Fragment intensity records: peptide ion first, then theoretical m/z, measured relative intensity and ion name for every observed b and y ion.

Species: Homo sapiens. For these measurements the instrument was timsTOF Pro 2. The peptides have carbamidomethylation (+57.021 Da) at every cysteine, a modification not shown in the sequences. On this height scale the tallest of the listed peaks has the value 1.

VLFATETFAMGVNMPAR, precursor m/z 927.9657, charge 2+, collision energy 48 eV
343.209 (0.90) <y3>
360.228 (0.89) <b3>
431.265 (0.78) <b4>
474.249 (0.60) <y4>
532.313 (0.77) <b5>
588.292 (0.82) <y5>
661.356 (0.47) <b6>
687.361 (0.50) <y6>
744.382 (0.53) <y7>
762.403 (0.40) <b7>
875.423 (0.59) <y8>
909.472 (1.00) <b8>
946.460 (0.49) <y9>
1093.528 (0.80) <y10>
1194.576 (0.98) <y11>
1323.618 (0.43) <y12>
1424.666 (0.47) <y13>
1495.703 (0.09) <y14>

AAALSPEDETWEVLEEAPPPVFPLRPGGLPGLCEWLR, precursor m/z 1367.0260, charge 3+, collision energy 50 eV
327.203 (0.72) <b4>
414.235 (0.71) <b5>
640.330 (0.12) <b7>
860.969 (1.00) <y15++>
934.504 (0.75) <y16++>
985.447 (0.55) <b10>
1030.514 (0.91) <y8>
1081.091 (0.84) <y19++>
1129.617 (0.75) <y20++>
1400.254 (0.12) <y25++>

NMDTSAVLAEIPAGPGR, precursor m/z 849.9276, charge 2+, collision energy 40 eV
329.193 (0.72) <y3>
462.165 (0.57) <b4>
549.197 (0.43) <b5>
554.305 (0.53) <y6>
620.234 (0.39) <b6>
667.389 (0.41) <y7>
719.303 (1.00) <b7>
796.431 (0.56) <y8>
832.387 (0.32) <b8>
867.468 (0.78) <y9>
903.424 (0.51) <b9>
980.552 (0.45) <y10>
1032.467 (0.08) <b10>
1079.621 (0.45) <y11>
1145.551 (0.23) <b11>
1150.658 (0.14) <y12>
1313.641 (0.13) <b13>
1338.738 (0.35) <y14>

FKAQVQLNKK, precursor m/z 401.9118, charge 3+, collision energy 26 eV
276.171 (0.39) <b2>
347.208 (1.00) <b3>
365.235 (0.40) <y6++>
389.251 (0.42) <y3>
429.264 (0.38) <y7++>
465.264 (0.51) <b8++>
475.266 (0.28) <b4>
502.335 (0.34) <y4>
528.830 (0.37) <y9++>
574.335 (0.18) <b5>
630.393 (0.45) <y5>
702.393 (0.31) <b6>
729.462 (0.22) <y6>
857.520 (0.23) <y7>
928.557 (0.20) <y8>